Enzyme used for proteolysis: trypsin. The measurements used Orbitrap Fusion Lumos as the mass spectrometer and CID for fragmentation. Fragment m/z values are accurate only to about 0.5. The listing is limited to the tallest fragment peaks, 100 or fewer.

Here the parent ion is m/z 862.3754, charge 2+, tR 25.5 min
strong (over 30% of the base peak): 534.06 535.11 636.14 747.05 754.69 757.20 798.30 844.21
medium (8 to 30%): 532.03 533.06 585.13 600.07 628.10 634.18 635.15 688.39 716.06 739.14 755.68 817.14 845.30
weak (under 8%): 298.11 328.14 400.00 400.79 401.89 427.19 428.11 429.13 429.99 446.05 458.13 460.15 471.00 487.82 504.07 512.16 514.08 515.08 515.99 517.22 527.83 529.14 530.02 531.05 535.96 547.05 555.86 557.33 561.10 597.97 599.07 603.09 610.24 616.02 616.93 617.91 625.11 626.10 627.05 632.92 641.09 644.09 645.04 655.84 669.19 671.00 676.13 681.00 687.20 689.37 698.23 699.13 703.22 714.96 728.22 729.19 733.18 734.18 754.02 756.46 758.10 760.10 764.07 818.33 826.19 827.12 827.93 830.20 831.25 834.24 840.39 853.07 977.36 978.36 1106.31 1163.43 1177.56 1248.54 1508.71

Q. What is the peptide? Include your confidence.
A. {"NTPYAAQM[+15.9949]AAQDC[+125.0477]AK": "99%"}

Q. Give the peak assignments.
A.
y13^2	754.69
b6-H2O	600.07
y11	1248.54
y13	1508.71
y8	978.36
y10	1177.56
y4	561.10
b5-H2O	529.14
b4-H2O	458.13
b11	1163.43

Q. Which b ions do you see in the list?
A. b11.

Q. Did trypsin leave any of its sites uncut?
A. Missed sites: 0.

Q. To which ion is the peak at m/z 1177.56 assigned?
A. Peak m/z 1177.56 -> y10: the last 10 residues (AQMAAQDCAK), charge 1+.